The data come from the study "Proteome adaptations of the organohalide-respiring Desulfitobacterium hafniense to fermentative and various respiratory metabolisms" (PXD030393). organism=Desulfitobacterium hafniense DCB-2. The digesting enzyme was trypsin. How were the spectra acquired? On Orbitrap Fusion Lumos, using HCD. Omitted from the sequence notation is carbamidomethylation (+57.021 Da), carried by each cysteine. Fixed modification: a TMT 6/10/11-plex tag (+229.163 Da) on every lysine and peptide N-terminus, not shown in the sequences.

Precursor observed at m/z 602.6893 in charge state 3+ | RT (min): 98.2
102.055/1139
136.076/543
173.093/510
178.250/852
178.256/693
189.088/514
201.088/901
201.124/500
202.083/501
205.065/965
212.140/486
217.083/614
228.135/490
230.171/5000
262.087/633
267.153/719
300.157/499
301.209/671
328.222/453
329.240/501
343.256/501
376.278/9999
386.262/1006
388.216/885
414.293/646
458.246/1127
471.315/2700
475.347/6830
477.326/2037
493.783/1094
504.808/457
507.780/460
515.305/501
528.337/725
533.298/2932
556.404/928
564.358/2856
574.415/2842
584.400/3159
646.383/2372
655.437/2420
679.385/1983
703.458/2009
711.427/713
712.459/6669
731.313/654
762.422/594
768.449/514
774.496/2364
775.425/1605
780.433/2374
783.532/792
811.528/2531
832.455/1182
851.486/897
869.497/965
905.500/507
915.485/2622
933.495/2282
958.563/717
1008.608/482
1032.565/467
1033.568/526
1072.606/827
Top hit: VGM(+15.99)LEGTVAEVVK (prob. 0.99)
Mods: oxidation on M3
Molecular formula: C74[13C]8H142N16[15N]2O24S
Theoretical neutral mass: 1805.0374 Da
Error: +4.8 ppm
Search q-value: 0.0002
Protein match: pPIWI-RE three-gene island domain-containing protein (Dhaf_0646, B8FVS5)
Protein's organism: Desulfitobacterium hafniense
Observed mass: 1805.046 Da
Order not fixed by the main ion series: none
Assignments:
376.278  y1
475.347  y2
574.415  y3
703.458  y4
774.496  y5
329.240  b1
386.262  b2
533.298  b3
646.383  b4
775.425  b5
832.455  b6
933.495  b7
1032.565  b8
556.404  y3-18
711.427  b5-64
768.449  b6-64
869.497  b7-64
915.485  b7-18
905.500  a7
300.157  int LEG
102.055  Imm-E
230.171  whole tag
1033.568  b8 isotope